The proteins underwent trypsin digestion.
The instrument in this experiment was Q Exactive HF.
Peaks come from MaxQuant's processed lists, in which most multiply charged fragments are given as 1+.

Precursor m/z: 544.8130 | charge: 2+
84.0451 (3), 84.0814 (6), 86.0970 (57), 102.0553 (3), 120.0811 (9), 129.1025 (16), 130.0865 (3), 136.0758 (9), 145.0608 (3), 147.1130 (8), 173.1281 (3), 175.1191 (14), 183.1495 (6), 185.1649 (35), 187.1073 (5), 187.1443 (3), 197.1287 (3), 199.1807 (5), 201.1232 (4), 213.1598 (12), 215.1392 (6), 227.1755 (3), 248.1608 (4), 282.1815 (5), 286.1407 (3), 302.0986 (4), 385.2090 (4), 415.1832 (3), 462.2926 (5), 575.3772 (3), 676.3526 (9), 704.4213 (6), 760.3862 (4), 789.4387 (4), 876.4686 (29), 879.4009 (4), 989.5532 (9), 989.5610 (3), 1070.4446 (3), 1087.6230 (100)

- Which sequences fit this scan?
  VSLILESEAK
Probability correct: 0.99

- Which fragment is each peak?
  147.1130: y1 | 676.3526: y6 | 789.4387: y7 | 989.5532: y9 | 187.1073: b2 | 129.1025: y1-H2O | 130.0865: y1-NH3 | 201.1232: y2-NH3 | 282.1815: b3-H2O | 84.0451: imm. E-H2O | 84.0814: imm. K-NH3 | 86.0970: imm. L/I | 102.0553: imm. E

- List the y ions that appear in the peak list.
  y1, y6, y7 and y9.

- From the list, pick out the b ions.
  b2.

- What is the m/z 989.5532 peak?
  m/z 989.5532 is due to y9, that is, the last 9 residues (SLILESEAK), charge 1+.

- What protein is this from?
  Biotin--protein ligase 1, chloroplastic (HCS1, Q9SL92), residues 77 to 86; it is shared, with other genes numbering 4.